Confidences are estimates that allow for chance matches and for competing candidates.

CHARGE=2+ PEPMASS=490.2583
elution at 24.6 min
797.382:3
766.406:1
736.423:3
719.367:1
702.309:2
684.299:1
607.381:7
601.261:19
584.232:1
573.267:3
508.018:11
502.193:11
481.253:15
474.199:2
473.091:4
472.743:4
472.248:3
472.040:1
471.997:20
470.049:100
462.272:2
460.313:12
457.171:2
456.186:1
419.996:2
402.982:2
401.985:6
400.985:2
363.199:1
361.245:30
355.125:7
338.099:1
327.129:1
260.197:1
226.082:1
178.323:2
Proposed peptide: ENEFVTLK - low, 50%; alternatively ENEFVTIK - low, 50%
I/L variants: identical fragment masses.
Observed mass: 978.502 Da
Assigned peaks, assuming the first:
- 226.082: b2-H2O
- 260.197: y2
- 355.125: b3-H2O
- 361.245: y3
- 460.313: y4
- 481.253: parent-H2O(2+)
- 502.193: b4-H2O
- 601.261: b5-H2O
- 607.381: y5
- 702.309: b6-H2O
- 736.423: y6

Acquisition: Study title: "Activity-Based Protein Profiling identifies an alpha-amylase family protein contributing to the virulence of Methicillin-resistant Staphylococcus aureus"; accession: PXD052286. Sample from Staphylococcus aureus. Peptides were generated by digestion with trypsin. Run on LTQ Orbitrap, fragmented with CID.